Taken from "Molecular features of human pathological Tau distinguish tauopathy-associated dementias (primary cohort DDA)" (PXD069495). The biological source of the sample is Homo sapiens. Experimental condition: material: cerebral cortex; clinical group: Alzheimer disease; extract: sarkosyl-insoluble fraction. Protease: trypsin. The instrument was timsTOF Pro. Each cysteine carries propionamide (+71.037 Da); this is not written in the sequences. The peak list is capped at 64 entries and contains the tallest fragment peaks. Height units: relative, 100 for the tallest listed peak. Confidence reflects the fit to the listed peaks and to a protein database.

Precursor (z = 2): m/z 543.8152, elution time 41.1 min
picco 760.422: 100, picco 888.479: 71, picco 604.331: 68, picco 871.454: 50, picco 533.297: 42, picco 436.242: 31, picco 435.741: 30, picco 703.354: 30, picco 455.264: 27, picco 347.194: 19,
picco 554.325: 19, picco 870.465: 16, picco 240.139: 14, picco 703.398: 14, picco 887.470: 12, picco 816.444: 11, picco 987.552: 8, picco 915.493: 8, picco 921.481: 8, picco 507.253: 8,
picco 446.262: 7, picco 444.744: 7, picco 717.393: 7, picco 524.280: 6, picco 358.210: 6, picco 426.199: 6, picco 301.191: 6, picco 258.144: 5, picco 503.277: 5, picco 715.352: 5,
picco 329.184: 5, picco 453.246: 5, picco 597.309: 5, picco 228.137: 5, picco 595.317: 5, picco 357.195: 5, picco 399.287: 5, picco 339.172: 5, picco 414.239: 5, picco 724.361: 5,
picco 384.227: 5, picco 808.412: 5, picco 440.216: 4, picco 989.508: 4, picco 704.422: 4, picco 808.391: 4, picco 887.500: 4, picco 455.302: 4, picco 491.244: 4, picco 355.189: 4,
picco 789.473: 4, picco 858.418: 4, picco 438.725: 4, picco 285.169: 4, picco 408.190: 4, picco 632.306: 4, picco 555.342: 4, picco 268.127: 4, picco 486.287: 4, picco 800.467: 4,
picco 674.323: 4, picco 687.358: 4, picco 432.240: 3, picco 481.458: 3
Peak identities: 228.137 -> int(VQ); 258.144 -> y(2)-H2O; 329.184 -> y(3)-H2O; 347.194 -> y(3); 384.227 -> b(4); 435.741 -> y(9)-H2O++; 436.242 -> y(9)-H2O++ 13C; 444.744 -> y(9)++; 446.262 -> y(4); 533.297 -> y(5); 554.325 -> b(6); 604.331 -> y(6); 703.398 -> y(7); 760.422 -> y(8); 870.465 -> y(9)-H2O; 871.454 -> y(9)-NH3; 888.479 -> y(9); 987.552 -> y(10)
Best hit: VVQGVASVAEK (confidence 0.99)
Theoretical neutral mass: 1085.6081 Da
Bonds covered: 8 of 10
Protein match: Beta-synuclein (SNCB, Q16143)
Residues: 48-58
Organism: Homo sapiens
Precursor neutral mass: 1085.616 Da
Termini: one end was not made by the enzyme
Stretches of unproven order: A9-K11